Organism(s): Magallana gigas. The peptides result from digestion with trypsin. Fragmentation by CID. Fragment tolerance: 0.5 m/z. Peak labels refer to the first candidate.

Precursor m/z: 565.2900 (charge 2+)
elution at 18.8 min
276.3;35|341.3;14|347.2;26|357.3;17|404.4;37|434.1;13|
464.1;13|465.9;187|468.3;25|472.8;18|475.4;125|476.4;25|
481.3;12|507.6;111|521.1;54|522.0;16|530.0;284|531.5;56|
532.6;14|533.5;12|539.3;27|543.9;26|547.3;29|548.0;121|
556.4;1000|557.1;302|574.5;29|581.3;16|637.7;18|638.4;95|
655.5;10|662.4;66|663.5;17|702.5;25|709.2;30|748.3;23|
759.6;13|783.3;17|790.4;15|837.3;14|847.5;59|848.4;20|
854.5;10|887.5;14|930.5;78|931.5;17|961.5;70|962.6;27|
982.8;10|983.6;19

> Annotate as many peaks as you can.
276.3  y2 +TR
404.4  y3 +Q
475.4  y4 +A
574.5  y5 +V
702.5  y6 +Q
930.5  y8 +PM
465.9  y8(2+)
539.3  b5-NH3
638.4  b6-NH3
476.4  y4 13C
931.5  y8 13C

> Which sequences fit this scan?
QAPMQVAQTR 0.99

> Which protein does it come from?
Tektin (A0A8W8II07), residues 490 to 499 (other genes whose proteins hold it: 6).